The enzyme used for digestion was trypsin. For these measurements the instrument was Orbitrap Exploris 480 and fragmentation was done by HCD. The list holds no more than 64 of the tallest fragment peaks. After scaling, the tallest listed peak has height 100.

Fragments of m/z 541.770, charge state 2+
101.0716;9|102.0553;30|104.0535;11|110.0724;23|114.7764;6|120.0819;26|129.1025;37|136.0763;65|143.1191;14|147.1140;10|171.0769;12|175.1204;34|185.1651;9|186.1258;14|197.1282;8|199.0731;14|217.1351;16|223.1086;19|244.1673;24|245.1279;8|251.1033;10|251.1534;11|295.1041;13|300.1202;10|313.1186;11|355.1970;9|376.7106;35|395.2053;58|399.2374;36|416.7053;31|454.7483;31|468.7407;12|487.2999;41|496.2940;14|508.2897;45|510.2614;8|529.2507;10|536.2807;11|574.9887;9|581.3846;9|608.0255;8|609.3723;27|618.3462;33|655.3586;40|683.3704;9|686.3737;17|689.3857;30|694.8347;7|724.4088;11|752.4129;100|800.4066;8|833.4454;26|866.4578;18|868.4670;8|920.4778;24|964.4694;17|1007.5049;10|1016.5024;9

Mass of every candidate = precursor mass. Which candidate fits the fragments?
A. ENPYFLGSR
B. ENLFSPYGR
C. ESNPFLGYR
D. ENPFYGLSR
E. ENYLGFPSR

Final answer: C, ESNPFLGYR. Ion types: b and y; matched: 1 for A, 2 for B, 7 for C, 1 for D and 1 for E.

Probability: 99%
Peak identities: 102.06 (a(1)), 120.08 (immonium F), 136.08 (immonium Y), 175.12 (y(1)), 199.07 (b(2)-H2O), 217.14 (internal PF-CO), 245.13 (internal PF), 313.12 (b(3)-H2O), 376.71 (y(6)++), 395.21 (y(3)), 508.29 (y(4)), 655.36 (y(5)), 752.41 (y(6)), 866.46 (y(7))